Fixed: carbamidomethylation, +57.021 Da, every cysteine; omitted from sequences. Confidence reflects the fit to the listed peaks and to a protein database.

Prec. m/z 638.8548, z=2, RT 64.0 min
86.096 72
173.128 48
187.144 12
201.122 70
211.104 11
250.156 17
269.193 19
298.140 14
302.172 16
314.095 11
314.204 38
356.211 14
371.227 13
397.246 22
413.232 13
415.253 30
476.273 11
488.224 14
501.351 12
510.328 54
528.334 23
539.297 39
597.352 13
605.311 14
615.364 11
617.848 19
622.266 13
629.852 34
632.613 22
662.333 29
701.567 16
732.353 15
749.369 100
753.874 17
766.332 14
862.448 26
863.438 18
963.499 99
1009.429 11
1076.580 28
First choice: SLLTISGEIDTK
P(correct): 0.99
Close rivals: -
Elemental formula: C55H97N13O21; Monoisotopic mass: 1275.6922 Da; Share of listed intensity explained: 69%; Bond coverage: 7 of 11; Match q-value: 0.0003; Order not fixed by the main ion series: S1-L2, I9-K12
Explained peaks: 749.369 = y7, 963.499 = y9, 86.096 = immonium L/I, 201.122 = b2, 510.328 = b5-H2O, 173.128 = a2, 314.204 = b3, 629.852 = p-H2O++, 415.253 = b4, 662.333 = y6, 1076.580 = y10, 862.448 = y8, 528.334 = b5, 397.246 = b4-H2O, 302.172 = int TIS, 605.311 = y5, 597.352 = b6-H2O, 476.273 = y4, 615.364 = b6

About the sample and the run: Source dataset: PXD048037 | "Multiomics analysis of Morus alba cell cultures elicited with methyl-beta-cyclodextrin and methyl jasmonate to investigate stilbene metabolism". Sample: Morus alba. Sample conditions: material: suspension culture cells; extract: total protein, phenol extraction, tryptic digest. Proteolysis was carried out with trypsin. Spectra were recorded on 6550 iFunnel Q-TOF LC/MS using CID fragmentation.